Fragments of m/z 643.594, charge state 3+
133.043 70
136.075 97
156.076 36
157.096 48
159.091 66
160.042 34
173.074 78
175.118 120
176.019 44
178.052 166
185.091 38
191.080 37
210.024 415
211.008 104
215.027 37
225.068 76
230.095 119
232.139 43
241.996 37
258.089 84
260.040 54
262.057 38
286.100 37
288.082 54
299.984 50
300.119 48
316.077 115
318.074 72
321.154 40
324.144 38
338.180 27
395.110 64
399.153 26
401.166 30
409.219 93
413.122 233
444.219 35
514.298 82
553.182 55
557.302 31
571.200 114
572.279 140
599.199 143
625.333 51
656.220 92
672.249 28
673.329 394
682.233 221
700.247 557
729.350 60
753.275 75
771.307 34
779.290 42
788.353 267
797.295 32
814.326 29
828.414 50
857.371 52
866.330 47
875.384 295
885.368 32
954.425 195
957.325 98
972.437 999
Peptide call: C(cam)DHWTPC(cam)PSDTYAYR (secure)
PTMs: carbamidomethylation on C1 and carbamidomethylation on C7
Monoisotopic mass: 1927.7618 Da
Share of listed intensity explained: 67%
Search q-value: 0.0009
Protein match: Protein FAM3B (FAM3B, P58499)
Location: 63-77
Species: Homo sapiens
Neutral mass: 1927.760 Da
Order taken from the database: C1-H3
Peak labels: y1 = 175.118, y2 = 338.180, y3 = 409.219, y4 = 572.279, y5 = 673.329, y6 = 788.353, y7 = 875.384, y8 = 972.437, b3 = 413.122, b4 = 599.199, b5 = 700.247, b6 = 797.295, b6^2 = 399.153, b7 = 957.325, y2-17 = 321.154, y7-18 = 857.371, y8-18 = 954.425, b3-18 = 395.110, b5-18 = 682.233, b6-18 = 779.290, a1 = 133.043, a5 = 672.249, internal PS-28 = 157.096, internal PS = 185.091, internal PC(cam)-28 = 230.095, internal PC(cam) = 258.089, internal PSD = 300.119, internal HW = 324.144, internal PSDT = 401.166, Imm-Y = 136.075, Imm-W = 159.091

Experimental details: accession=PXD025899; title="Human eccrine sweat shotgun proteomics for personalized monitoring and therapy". The sample under study is from Homo sapiens. The proteins had been digested by trypsin. Data were collected on Q Exactive Plus. The peak lists were processed by MaxQuant, which moves fragments of known charge to their 1+ m/z.